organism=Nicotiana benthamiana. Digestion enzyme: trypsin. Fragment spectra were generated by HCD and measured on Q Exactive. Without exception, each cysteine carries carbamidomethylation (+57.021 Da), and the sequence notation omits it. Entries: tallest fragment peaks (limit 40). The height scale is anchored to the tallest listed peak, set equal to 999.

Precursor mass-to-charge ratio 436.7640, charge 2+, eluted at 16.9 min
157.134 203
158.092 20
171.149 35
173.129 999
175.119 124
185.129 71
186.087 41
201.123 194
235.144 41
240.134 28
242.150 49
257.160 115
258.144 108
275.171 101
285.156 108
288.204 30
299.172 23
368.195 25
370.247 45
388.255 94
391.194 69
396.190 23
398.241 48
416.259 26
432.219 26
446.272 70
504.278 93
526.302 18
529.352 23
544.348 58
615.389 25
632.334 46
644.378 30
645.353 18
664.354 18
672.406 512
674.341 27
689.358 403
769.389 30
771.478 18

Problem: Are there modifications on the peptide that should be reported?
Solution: No reportable modification.

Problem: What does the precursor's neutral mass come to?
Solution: Neutral mass = 2 × (m/z − 1.00728) = 871.513 Da.

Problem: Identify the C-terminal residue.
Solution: Lysine, K.

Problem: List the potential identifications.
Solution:
1. TVGAGVIQK: 99%

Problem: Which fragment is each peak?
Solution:
* 173.129 = a2+
* 186.087 = internal-GAG
* 201.123 = b2+
* 240.134 = b3-H2O+
* 257.160 = y2-H2O+
* 258.144 = b3+
* 275.171 = y2+
* 285.156 = internal-VGAG
* 368.195 = b5-H2O+
* 370.247 = y3-H2O+
* 388.255 = y3+
* 398.241 = internal-GVIQ
* 544.348 = y5+
* 615.389 = y6+
* 672.406 = y7+
* 771.478 = y8+
Another precursor seems to contribute: ALGQISER [z=2] - y1+ 175.119, b2+ 185.129, b3+ 242.150, y3+ 391.194, y4+ 504.278, y5+ 632.334, y6+ 689.358